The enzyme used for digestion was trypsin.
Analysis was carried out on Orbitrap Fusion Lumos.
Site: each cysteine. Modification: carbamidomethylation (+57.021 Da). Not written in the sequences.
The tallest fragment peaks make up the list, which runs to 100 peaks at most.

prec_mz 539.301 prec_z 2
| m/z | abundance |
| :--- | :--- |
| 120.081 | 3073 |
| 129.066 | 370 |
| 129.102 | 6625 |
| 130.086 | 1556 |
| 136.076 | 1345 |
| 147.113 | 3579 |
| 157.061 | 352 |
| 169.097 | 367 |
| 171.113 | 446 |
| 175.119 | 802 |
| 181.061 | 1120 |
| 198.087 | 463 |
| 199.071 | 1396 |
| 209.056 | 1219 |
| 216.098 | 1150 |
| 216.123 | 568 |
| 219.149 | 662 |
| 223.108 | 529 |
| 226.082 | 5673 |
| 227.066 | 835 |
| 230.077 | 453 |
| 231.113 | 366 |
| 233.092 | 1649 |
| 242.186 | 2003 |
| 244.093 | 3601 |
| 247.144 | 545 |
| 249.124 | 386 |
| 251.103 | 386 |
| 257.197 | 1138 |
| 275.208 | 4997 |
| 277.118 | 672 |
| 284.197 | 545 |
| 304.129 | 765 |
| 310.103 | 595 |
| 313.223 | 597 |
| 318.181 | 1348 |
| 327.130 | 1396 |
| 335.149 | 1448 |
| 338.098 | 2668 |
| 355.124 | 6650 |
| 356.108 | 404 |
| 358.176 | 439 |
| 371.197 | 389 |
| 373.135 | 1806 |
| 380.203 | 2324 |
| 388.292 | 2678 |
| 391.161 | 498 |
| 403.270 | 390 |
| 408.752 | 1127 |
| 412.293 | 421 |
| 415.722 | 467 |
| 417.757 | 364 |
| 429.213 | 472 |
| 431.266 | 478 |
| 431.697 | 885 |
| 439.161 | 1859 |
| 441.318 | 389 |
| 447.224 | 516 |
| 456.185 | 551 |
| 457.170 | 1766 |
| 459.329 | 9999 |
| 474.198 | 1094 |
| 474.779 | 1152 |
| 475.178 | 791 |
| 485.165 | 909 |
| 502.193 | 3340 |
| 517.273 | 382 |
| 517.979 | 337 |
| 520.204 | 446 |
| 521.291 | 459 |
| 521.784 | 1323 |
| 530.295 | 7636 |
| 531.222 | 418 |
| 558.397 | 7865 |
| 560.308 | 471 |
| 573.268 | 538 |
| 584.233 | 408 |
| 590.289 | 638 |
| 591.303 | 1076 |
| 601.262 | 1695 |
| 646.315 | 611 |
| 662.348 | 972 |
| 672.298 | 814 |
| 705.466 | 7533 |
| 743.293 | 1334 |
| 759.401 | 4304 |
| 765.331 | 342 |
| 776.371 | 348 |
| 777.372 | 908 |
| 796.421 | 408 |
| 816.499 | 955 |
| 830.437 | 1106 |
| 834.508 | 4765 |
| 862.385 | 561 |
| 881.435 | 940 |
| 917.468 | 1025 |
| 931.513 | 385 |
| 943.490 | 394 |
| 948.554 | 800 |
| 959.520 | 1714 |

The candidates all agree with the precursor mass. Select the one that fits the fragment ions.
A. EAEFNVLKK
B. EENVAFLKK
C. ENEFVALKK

Option C, ENEFVALKK. The matched b and y ions number 5 for A, 7 for B and 13 for C.

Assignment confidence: firm
Interpreted peaks: 459.329 (y4+) | 558.397 (y5+) | 530.295 (parent-H2O++) | 705.466 (y6+) | 355.124 (b3-H2O+) | 129.102 (y1-H2O+) | 226.082 (b2-H2O+) | 275.208 (y2+) | 834.508 (y7+) | 244.093 (b2+) | 147.113 (y1+) | 502.193 (b4-H2O+) | 120.081 (F immonium) | 388.292 (y3+) | 242.186 (LK internal) | 373.135 (b3+) | 601.262 (b5-H2O+) | 130.086 (y1-NH3+) | 318.181 (FVA internal) | 474.779 (y8++) | 216.098 (a2+) | 257.197 (y2-H2O+) | 408.752 (y7-H2O++) | 816.499 (y7-H2O+) | 227.066 (b2-NH3+) | 672.298 (b6-H2O+) | 948.554 (y8+) | 277.118 (EF internal) | 219.149 (FV-CO internal) | 313.223 (ALK internal) | 247.144 (FV internal) | 284.197 (VAL internal) | 447.224 (EFVA internal) | 391.161 (NEF internal) | 431.266 (FVAL internal) | 171.113 (VA internal) | 520.204 (b4+) | 412.293 (VALK internal) | 356.108 (b3-NH3+) | 441.318 (y4-H2O+) | 249.124 (EF-CO internal) | 417.757 (y7++)